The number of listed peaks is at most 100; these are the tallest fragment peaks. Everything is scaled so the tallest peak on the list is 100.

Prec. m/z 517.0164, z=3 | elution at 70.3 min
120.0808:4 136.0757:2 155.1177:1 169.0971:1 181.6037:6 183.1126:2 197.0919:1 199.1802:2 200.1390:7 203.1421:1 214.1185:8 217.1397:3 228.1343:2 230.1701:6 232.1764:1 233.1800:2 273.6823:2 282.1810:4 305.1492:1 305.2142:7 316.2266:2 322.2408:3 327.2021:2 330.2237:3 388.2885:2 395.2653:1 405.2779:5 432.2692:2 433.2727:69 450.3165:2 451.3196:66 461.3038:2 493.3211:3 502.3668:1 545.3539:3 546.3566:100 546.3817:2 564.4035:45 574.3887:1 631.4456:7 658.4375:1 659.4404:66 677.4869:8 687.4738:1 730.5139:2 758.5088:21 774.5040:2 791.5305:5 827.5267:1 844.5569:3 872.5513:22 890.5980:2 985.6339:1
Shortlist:
#1 [+304.2071]-QLIVNLLK[+304.2071] (prob. 0.99)
Mods: a TMTpro tag on the N-terminus and a TMTpro tag on K8; Molecular formula: C60[13C]14H131N13[15N]4O17; Theoretical neutral mass: 1548.0260 Da; Bonds covered: 7 of 7; Taxon: Mus musculus; Precursor neutral mass: 1548.027 Da; Termini: one end was not made by the enzyme; Stretches of unproven order: none
Peaks accounted for:
- y1, 451.3196
- y2, 564.4035
- y3, 677.4869
- y4, 791.5305
- y5, 890.5980
- b1, 433.2727
- b2, 546.3566
- b3, 659.4404
- b4, 758.5088
- b5, 872.5513
- b6, 985.6339
- y4-NH3, 774.5040
- a1, 405.2779
- a3, 631.4456
- a4, 730.5139
- a5, 844.5569
- internal NL-CO, 200.1390
- internal VN, 214.1185
- internal NL, 228.1343
- internal IVN, 327.2021
- whole tag, 305.2142

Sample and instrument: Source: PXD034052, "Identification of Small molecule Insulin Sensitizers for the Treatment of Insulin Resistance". Derived from Mus musculus. Conditions of this sample: multiplex: pooled TMTpro-16plex channels of mixed experimental conditions. The digestion used trypsin. For these measurements the instrument was Orbitrap Eclipse and fragmentation was done by HCD.